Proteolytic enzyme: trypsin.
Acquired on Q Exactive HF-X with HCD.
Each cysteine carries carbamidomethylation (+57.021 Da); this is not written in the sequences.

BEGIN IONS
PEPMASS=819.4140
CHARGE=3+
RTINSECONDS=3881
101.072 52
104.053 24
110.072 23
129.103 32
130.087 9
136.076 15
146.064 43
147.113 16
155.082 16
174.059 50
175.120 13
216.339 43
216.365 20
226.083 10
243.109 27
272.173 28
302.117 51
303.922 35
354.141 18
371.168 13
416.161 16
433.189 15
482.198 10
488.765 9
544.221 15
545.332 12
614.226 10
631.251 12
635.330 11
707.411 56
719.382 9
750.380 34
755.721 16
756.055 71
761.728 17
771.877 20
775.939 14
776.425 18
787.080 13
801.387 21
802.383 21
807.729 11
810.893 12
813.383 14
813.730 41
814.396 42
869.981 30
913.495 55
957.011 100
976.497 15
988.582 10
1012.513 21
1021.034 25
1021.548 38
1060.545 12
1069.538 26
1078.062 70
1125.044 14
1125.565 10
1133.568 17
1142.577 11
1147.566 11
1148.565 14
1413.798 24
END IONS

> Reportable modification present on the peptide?
Yes, the peptide carries acetylation on the N-terminus.

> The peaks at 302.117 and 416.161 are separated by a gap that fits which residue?
The residue matching the gap of 114.044 is asparagine (N), residue mass 114.043.

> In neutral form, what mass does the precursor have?
2455.220 Da, calculated as (m/z − 1.00728) × 3.

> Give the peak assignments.
147.113 is y_1+; 545.332 is y_5+; 988.582 is y_9+; 1413.798 is y_14+; 707.411 is y_14++; 775.939 is y_15++; 869.981 is y_17++; 913.495 is y_18++; 957.011 is y_19++; 1021.034 is y_20++; 1078.062 is y_21++; 761.728 is y_22+++; 174.059 is b_1+; 302.117 is b_2+; 416.161 is b_3+; 544.221 is b_4+; 631.251 is b_5+; 129.103 is y_1-H2O+; 130.087 is y_1-NH3+; 1133.568 is y_22-NH3++; 614.226 is b_5-NH3+; 146.064 is a_1+; 813.730 is precursor-NH3+++; 155.082 is int PG; 243.109 is int QN; 371.168 is int QNQ; 101.072 is Q immonium; 104.053 is M immonium; 110.072 is H immonium

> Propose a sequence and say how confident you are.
{"[Acetyl]-MQNQSSTSHPGASISLSRPSLTK": "99%"}